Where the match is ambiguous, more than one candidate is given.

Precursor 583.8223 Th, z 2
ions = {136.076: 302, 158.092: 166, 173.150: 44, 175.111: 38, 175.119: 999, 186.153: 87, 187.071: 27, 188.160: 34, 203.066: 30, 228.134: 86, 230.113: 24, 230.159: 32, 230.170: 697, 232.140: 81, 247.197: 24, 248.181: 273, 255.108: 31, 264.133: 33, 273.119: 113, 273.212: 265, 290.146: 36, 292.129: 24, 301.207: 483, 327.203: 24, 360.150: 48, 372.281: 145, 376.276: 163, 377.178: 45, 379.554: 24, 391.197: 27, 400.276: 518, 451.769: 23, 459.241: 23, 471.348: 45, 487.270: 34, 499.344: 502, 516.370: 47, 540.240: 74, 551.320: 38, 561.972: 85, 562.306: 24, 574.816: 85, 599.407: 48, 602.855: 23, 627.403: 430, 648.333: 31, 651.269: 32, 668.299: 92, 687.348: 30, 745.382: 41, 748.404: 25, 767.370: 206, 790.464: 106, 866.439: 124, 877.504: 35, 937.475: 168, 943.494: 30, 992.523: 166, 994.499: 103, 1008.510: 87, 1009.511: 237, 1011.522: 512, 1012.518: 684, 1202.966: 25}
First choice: (tmt)-AVVQYSDR [secure, 99%]
Molecular formula: C48[13C]4H84N13[15N]O16 | Theoretical neutral mass: 1165.6294 Da | Precursor mass error: +0.5 ppm | Protein's organism: Homo sapiens | Neutral mass: 1165.630 Da
Annotation:
- y(1), 175.119
- y(2), 290.146
- y(3), 377.178
- y(4), 540.240
- y(5), 668.299
- y(6), 767.370
- y(7), 866.439
- b(1), 301.207
- b(2), 400.276
- b(3), 499.344
- b(4), 627.403
- b(5), 790.464
- b(6), 877.504
- b(7), 992.523
- y(1)-NH3, 158.092
- y(2)-NH3, 273.119
- y(3)-NH3, 360.150
- y(5)-NH3, 651.269
- a(1), 273.212
- a(2), 372.281
- a(3), 471.348
- a(4), 599.407
- p-H2O(2+), 574.816
- internal SD, 203.066
- internal VQ, 228.134
- internal QY-CO, 264.133
- internal QY, 292.129
- internal VVQ, 327.203
- internal VQY, 391.197
- immonium Y, 136.076
- cleaved tag, 230.170

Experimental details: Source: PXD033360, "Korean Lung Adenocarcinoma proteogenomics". Taxon: Homo sapiens. Conditions of this sample: material: lung tissue; clinical group: never-smoker lung adenocarcinoma without EGFR or ALK alteration; extract: tryptic peptides, high-pH reversed-phase fraction, global proteome; fraction: 12. The protease here was trypsin. The instrument in this experiment was Q Exactive; ions were fragmented by HCD.